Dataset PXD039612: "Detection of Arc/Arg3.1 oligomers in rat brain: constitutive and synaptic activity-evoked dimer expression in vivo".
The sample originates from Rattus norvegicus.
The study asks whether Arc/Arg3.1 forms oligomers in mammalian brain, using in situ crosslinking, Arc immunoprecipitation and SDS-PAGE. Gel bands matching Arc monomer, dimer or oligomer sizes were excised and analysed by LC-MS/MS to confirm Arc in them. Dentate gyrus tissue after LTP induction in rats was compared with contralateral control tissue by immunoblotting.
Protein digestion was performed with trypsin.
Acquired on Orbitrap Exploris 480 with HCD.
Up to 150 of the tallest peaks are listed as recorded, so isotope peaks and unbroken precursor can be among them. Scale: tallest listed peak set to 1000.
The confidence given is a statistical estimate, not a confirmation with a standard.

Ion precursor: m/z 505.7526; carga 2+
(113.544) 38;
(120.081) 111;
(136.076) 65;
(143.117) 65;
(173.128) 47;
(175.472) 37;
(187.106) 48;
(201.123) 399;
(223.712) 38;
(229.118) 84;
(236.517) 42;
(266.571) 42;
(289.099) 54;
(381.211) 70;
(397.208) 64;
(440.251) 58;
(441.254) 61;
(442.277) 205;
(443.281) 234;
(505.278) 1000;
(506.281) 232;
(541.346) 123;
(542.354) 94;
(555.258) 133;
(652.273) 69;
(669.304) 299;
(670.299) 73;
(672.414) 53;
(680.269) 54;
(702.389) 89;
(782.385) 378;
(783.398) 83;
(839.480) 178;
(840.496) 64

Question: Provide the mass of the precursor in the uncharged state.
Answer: 1009.491 Da, which is the difference m/z − 1.00728 multiplied by 2.

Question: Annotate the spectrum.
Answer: 381.211 y3 | 555.258 y4 | 669.304 y5 | 782.385 y6 | 229.118 b2 | 652.273 y5-NH3 | 201.123 a2 | 120.081 imm(F)

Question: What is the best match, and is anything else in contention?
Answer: DLLNC[+71.0371]SFK, 90%

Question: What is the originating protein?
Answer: Nicotinamide phosphoribosyltransferase (Nampt, Q80Z29), residues 393 to 400.

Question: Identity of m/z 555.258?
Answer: m/z 555.258 is labelled y4, which refers to the last 4 residues (CSFK), charge 1+.

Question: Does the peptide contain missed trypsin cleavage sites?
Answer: Zero.

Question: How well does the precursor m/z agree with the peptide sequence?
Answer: The calculated value is m/z 505.7524, and the resulting error is +0.4 ppm.